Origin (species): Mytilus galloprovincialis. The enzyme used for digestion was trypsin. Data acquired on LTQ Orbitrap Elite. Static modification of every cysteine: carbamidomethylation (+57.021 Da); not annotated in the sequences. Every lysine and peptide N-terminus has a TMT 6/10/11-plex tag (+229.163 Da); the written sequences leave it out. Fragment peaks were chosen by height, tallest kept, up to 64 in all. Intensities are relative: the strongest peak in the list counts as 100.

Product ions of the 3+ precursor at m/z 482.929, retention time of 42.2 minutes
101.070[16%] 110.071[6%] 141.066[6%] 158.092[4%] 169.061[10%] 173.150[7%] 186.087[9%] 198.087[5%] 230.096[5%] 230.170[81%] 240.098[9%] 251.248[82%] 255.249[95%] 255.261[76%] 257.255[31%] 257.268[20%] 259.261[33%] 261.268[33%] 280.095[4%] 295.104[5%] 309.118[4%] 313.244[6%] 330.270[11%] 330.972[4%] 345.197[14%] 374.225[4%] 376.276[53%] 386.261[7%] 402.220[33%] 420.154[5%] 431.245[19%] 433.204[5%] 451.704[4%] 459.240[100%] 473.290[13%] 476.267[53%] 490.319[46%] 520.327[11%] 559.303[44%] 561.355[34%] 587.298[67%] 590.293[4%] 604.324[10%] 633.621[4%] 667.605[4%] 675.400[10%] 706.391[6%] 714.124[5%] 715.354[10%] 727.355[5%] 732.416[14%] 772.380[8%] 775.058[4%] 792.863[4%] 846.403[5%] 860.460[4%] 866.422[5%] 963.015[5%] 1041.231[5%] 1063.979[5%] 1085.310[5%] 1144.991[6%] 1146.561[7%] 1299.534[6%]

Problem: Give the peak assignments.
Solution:
101.070  immonium Q
230.170  tag ion
345.197  b1
374.225  a2
376.276  y1
402.220  b2
431.245  a3
459.240  b3
473.290  y2-NH3
490.319  y2
559.303  a4
561.355  y3
587.298  b4
675.400  y4
715.354  b5
732.416  y5
772.380  b6

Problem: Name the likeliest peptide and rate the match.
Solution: DGGQQGNANK [0.99]

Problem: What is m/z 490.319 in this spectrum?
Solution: The peak at m/z 490.319 is the ion y2, which here means the last 2 residues (NK), charge 1+.

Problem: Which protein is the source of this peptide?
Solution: Profilin (MGAL_10B051314, A0A8B6E3S0), residues 191 to 200.